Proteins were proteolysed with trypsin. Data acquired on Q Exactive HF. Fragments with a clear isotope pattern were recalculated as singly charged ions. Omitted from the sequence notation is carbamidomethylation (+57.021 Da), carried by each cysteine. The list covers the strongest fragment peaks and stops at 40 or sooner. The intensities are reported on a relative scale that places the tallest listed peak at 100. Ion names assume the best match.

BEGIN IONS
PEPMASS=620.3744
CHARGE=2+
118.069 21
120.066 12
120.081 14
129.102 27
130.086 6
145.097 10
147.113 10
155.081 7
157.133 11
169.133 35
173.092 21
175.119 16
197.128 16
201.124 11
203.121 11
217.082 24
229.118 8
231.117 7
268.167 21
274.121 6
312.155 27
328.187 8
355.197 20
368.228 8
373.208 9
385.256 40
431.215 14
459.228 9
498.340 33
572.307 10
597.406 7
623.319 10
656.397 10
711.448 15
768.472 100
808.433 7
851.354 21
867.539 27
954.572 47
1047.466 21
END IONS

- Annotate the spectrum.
  145.097	a2
155.081	b2-H2O
173.092	b2
175.119	y1
201.124	internal LS
268.167	b3-H2O
355.197	b4-H2O
368.228	y3-NH3
373.208	b4
385.256	y3
498.340	y4
597.406	y5
711.448	y6
768.472	y7
867.539	y8
954.572	y9

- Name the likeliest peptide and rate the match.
  ATLSVGNVLPLR
Probability correct: 99%
Close rivals: nothing close

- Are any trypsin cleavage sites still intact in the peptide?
  No, none.